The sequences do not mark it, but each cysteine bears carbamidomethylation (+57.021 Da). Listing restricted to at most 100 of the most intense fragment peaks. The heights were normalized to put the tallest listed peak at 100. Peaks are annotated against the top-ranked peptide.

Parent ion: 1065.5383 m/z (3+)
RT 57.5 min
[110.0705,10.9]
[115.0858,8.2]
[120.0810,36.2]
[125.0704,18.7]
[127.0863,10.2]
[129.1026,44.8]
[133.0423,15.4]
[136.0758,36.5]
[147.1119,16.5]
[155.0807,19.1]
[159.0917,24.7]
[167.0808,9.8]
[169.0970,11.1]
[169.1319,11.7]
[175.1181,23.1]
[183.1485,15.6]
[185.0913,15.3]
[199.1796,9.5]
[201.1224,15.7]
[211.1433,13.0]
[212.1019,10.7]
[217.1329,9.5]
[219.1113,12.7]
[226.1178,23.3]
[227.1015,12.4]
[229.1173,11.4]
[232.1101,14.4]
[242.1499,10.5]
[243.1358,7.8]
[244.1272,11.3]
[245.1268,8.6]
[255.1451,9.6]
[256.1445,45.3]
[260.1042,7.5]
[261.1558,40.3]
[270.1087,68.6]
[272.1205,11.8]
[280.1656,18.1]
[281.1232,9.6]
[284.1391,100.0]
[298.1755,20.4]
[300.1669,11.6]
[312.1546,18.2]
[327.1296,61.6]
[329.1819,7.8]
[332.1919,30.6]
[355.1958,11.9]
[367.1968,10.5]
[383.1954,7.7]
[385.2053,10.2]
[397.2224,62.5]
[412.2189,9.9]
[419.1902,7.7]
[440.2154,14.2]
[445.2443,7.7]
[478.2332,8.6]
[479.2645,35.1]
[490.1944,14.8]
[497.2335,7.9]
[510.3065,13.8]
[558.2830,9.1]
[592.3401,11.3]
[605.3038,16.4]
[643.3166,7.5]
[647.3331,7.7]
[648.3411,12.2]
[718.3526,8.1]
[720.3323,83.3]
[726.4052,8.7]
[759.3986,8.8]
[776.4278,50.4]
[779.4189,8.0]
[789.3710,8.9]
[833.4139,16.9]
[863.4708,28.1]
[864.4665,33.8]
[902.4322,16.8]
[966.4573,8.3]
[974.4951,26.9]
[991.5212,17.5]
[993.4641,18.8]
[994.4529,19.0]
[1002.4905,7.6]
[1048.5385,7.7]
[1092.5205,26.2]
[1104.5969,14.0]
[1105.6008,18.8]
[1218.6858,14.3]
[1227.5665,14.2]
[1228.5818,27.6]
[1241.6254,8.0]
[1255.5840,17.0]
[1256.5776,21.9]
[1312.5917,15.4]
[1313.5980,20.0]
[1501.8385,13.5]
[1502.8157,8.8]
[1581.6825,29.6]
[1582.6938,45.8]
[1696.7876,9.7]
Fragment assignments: {"147.1119": "y1 +K", "261.1558": "y2 +N", "332.1919": "y3 +A", "479.2645": "y4 +F", "592.3401": "y5 +L", "776.4278": "y7 +PS", "863.4708": "y8 +S", "991.5212": "y9 +Q", "1104.5969": "y10 +I", "605.3038": "b5", "720.3323": "b6 +D", "833.4139": "b7 +I", "993.4641": "b8 +C", "497.2335": "b8^2", "1092.5205": "b9 +V", "1255.5840": "b10 +Y", "1312.5917": "b11 +G", "1581.6825": "b14 +PGD", "129.1026": "y1-H2O", "244.1272": "y2-NH3", "759.3986": "y7-NH3", "974.4951": "y9-NH3", "212.1019": "GPG internal", "270.1087": "PGD internal", "280.1656": "PSL-H2O internal", "298.1755": "PSL internal", "327.1296": "GPGD internal", "329.1819": "IQS internal", "383.1954": "PGDL internal", "385.2053": "SPSL internal", "397.2224": "LPW internal", "445.2443": "PSLF internal", "510.3065": "LPWL internal", "120.0810": "immonium F", "133.0423": "immonium C(cam)", "136.0758": "immonium Y", "159.0917": "immonium W", "1105.6008": "y10 M+1", "1256.5776": "b10 M+1", "1313.5980": "b11 M+1", "1582.6938": "b14 M+1"}
Ranked matches:
* GRYVEDICVYGPGDLPWLIQSPSLFANK | 99%
Modifications: only the fixed ones
Molecular formula: C147H220N36O42S
Calculated mass: 3193.5907 Da
Share of listed intensity explained: 56%
Bonds covered: 17 of 27

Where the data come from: The sample: run type: standard. Fragmentation type: HCD. No biological sample was used; the peptides were synthesised.